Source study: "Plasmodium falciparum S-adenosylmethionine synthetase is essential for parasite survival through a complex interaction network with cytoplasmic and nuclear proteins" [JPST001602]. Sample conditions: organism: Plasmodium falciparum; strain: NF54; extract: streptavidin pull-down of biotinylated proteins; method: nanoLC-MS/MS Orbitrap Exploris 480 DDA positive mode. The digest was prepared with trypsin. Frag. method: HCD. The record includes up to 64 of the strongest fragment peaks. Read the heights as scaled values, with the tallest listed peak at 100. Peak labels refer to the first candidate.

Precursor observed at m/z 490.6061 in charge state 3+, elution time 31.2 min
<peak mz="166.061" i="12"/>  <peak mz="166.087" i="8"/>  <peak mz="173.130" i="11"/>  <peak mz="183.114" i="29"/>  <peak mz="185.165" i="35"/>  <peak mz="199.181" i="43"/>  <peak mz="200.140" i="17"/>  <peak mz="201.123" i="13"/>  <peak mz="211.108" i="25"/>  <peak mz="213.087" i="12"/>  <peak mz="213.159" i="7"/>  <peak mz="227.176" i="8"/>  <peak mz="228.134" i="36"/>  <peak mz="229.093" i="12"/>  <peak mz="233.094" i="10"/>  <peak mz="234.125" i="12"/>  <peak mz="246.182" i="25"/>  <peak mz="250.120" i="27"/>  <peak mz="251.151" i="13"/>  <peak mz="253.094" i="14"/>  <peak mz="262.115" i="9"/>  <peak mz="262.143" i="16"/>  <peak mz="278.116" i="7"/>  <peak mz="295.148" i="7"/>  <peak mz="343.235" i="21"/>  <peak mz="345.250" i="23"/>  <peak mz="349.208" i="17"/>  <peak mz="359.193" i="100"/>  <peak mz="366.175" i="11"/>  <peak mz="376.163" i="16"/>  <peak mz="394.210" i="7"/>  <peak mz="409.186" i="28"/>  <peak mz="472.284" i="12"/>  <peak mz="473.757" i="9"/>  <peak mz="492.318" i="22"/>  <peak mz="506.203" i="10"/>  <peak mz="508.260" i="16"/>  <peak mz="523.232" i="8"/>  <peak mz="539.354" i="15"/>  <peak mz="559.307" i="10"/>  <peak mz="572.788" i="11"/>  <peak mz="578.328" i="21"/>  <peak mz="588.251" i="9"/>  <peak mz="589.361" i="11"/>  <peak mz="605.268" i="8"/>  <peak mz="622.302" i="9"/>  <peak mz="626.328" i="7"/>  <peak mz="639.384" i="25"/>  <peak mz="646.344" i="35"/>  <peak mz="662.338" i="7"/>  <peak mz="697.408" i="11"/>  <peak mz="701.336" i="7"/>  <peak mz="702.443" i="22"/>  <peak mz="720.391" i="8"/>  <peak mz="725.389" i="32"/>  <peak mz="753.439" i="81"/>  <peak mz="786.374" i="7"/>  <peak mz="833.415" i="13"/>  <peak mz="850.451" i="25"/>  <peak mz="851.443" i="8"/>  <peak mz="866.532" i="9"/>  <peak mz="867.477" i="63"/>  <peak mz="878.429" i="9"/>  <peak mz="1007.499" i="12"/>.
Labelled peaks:
262.143  y2+ +DK
359.193  y3+ +P
472.284  y4+ +L
559.307  y5+ +S
646.344  y6+ +S
1007.499  y9+ +DFV
572.788  y10++ +H
213.159  b2+ +VL
578.328  b5+ +IHD
725.389  b6+ +F
662.338  b12++
185.165  a2+
366.175  int(IHD)
Shortlist:
* VLIHDFVSSLPDK: very strong
Elemental formula: C68H108N16O20; Calculated mass: 1468.7926 Da; Intensity explained: 26%; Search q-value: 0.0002